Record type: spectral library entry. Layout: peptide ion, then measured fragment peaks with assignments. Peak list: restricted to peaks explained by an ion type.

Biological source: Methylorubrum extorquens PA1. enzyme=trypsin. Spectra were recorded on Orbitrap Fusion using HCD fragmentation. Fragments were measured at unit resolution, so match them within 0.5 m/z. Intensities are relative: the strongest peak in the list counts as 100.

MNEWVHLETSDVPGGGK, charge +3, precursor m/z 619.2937
147.18   25 <y1>
186.17   27 <y2-H2O>
244.10   29 <y3-NH3>
318.18   29 <y4>
415.24   100 <y5>
598.98   49 <y12 2+>
639.49   19 <y13-H2O 2+>
648.37   19 <y13 2+>
760.78   29 <b13-H2O 2+>
805.72   19 <y15 2+>
817.31   33 <y9>
826.83   39 <b15 2+>
863.12   53 <y16 2+>
1196.46   21 <y12>
How sure: near certain

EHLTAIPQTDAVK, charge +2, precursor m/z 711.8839
147.20   13 <y1>
249.02   73 <b2-H2O>
267.07   51 <b2>
317.14   14 <y3>
362.12   12 <b3-H2O>
380.14   56 <b3>
463.16   16 <b4-H2O>
481.13   18 <b4>
533.44   17 <y5>
534.41   32 <b5-H2O>
552.19   31 <b5>
569.89   12 <y11-H2O 2+>
665.36   28 <b6>
666.51   9 <b6 13C>
703.11   29 <parent-H2O 2+>
758.46   100 <y7>
759.44   50 <y7 13C>
871.53   26 <y8>
942.59   15 <y9>
1043.63   29 <y10>
1156.77   16 <y11>
How sure: near certain